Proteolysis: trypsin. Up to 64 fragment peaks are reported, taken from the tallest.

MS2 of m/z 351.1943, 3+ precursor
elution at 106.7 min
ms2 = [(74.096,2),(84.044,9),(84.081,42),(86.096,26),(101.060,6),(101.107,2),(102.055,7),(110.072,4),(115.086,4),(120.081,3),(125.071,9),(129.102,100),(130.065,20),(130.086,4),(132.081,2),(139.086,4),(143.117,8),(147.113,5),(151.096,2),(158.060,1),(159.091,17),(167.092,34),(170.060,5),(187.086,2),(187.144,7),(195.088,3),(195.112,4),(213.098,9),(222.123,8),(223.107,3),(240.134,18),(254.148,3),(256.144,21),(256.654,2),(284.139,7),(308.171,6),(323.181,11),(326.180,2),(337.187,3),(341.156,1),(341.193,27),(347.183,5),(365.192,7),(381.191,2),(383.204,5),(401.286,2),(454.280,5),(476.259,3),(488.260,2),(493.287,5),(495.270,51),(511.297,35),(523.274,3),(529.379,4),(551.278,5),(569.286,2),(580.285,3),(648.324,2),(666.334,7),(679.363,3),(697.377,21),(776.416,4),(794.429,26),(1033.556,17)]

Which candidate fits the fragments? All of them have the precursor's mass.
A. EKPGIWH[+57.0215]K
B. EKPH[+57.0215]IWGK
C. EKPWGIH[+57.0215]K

C
Matched fragment ions of the b and y series: 4 for A, 3 for B and 6 for C.

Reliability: 0.90
Peak assignments: 84.044 = Imm-E-H2O; 84.081 = Imm-K-NH3; 86.096 = Imm-L/I; 101.107 = Imm-K; 102.055 = a1+; 110.072 = Imm-H; 129.102 = y1-H2O+; 130.086 = y1-NH3+; 147.113 = y1+; 159.091 = Imm-W; 240.134 = b2-H2O+; 323.181 = y2-H2O+; 337.187 = b3-H2O+; 341.193 = y2+; 365.192 = int(GIH[+57.0215]); 454.280 = y3+; 493.287 = y4-H2O+; 511.297 = y4+; 580.285 = b5-H2O+; 648.324 = int(PWGIH[+57.0215]); 697.377 = y5+; 794.429 = y6+